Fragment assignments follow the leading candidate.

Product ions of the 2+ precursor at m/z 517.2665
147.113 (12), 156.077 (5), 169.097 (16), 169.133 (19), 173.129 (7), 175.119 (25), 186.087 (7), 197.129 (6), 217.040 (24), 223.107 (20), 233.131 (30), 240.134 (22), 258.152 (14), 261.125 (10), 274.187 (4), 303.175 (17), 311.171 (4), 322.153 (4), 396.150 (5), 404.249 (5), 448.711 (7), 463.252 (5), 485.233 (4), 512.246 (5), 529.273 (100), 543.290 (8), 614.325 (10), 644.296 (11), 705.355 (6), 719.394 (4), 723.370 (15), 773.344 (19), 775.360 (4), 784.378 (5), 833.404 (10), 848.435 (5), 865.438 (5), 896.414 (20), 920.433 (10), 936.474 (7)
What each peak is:
ion	m/z
y1+ +K	147.113
y4+ +STQ	463.252
y6+ +PY	723.370
y8+ +AA	865.438
y9+ +A	936.474
b2+ +PA	169.097
b3+ +A	240.134
b4+ +A	311.171
y6-H2O+	705.355
Candidate peptides:
1. PAAAPYSTQK - fairly confident, 90%
PTMs: none
Error: -5.4 ppm
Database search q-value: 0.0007
Organism: Homo sapiens
Measured neutral mass: 1032.518 Da
Stretches of unproven order: P5-Y6, S7-Q9

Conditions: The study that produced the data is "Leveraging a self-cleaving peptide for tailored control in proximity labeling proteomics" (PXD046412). Taxonomy: Homo sapiens. The study tests a T2A self-cleaving peptide and a non-cleavable mutant as matched controls for TurboID proximity labeling, so that the protein of interest is present in both experimental and control setups. It is applied to find interactors of the glucocorticoid receptor and the SARS-CoV-2 nucleocapsid and NSP7 proteins in doxycycline-inducible human cells. Recorded for this sample: material: cells; extract: streptavidin pull-down of biotinylated proteins. The proteins were cleaved with trypsin. The data come from Q Exactive HF. Processing: isotope clusters collapsed and converted to charge 1; other peaks left as measured.